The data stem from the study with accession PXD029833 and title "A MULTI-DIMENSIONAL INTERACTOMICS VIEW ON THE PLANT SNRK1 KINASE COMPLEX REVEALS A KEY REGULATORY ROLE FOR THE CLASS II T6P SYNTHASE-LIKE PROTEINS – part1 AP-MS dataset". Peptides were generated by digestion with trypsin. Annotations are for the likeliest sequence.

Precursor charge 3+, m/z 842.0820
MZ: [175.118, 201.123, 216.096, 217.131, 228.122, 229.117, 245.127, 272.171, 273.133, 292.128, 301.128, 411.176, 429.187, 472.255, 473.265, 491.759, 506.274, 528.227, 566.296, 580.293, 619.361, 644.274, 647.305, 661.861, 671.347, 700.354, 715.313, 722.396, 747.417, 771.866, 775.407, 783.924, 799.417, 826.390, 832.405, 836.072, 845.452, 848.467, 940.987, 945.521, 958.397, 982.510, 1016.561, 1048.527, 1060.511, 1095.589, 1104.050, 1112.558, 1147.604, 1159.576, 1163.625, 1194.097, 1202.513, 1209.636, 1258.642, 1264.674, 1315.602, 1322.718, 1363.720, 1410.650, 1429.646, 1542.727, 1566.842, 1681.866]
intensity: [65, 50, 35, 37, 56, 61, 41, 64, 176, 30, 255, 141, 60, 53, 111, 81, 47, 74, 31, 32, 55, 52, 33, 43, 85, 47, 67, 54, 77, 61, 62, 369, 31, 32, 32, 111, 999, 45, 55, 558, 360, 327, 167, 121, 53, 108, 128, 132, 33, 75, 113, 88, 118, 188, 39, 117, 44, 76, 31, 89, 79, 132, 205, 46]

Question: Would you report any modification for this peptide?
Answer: The answer is no.

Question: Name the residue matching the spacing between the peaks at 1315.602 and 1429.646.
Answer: Peak-to-peak difference 114.044; matches asparagine (N), residue mass 114.043.

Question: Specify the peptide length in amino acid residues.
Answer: 21 residues long.

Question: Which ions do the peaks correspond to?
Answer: 175.12 -> y1+, 506.27 -> y4+, 619.36 -> y5+, 845.45 -> y7+, 982.51 -> y8+, 491.76 -> y8++, 1095.59 -> y9+, 1209.64 -> y10+, 1322.72 -> y11+, 661.86 -> y11++, 1566.84 -> y13+, 783.92 -> y13++, 1681.87 -> y14+, 940.99 -> y16++, 1048.53 -> y18++, 1112.56 -> y19++, 1194.10 -> y20++, 301.13 -> b2+, 429.19 -> b3+, 644.27 -> b5+, 715.31 -> b6+, 958.40 -> b8+, 528.23 -> b9++, 1202.51 -> b10+, 1315.60 -> b11+, 1429.65 -> b12+, 1542.73 -> b13+, 771.87 -> b13++, 245.13 -> y4-NH3++, 775.41 -> y13-NH3++, 1104.05 -> y19-NH3++, 411.18 -> b3-H2O+, 273.13 -> a2+, 836.07 -> precursor-H2O+++, 201.12 -> internal IS, 216.10 -> internal QS, 292.13 -> internal YQ, 472.26 -> internal PFLN, 722.40 -> internal PFLNLH

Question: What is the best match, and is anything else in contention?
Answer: HYQSQAQDPFLNLHPEISMLR - 0.99
Looks chimeric with: VETGMIKPGM[+15.9949]VVTFAPTGLTTEVK, charge 3, m/z 841.45; its peaks: 229.12 -> b2+, 747.42 -> y7+, 848.47 -> y8+, 945.52 -> y9+, 1016.56 -> y10+, 1060.51 -> b10+, 1159.58 -> b11+, 1163.63 -> y11+, 1258.64 -> b12+, 1264.67 -> y12+